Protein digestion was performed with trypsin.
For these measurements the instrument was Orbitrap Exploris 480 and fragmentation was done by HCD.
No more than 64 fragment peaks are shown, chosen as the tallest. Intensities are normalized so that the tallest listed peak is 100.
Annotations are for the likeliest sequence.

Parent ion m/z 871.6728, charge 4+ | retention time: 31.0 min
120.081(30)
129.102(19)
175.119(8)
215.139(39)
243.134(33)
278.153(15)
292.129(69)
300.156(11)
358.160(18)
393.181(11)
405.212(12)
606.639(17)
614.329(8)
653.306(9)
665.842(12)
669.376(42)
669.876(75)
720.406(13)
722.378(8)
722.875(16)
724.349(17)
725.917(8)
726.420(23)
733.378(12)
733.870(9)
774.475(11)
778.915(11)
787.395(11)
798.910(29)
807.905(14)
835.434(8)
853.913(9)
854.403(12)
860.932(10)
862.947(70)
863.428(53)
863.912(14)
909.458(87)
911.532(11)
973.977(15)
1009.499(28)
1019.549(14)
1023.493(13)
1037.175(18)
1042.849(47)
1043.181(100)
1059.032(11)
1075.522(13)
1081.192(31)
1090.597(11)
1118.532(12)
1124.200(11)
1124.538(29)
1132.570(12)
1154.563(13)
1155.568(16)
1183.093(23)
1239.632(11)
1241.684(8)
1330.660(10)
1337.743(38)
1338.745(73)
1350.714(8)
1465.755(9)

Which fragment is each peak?
y1 175.119
y13^2 722.875
y14^2 787.395
y15^2 860.932
y16^2 909.458
y16^3 606.639
y17^2 973.977
y18^2 1009.499
y19^2 1059.032
y20^2 1132.570
y21^2 1183.093
y22^2 1239.632
y28^3 1042.849
y29^3 1081.192
y30^3 1124.200
b2 243.134
b3 358.160
a2 215.139
int VAE 300.156
imm(F) 120.081
y28^3 isotope 1043.181
y30^3 isotope 1124.538

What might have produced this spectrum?
IEDPNDANHLTFVAEPFENGYGHTLGNSLRR - 99%
Probable second peptide in the scan: SGFLPSELHGLTDKLK, 2+, precursor 871.48. Ions: b3 292.129, b4 405.212, y7 774.475, y8 911.532, y12 1337.743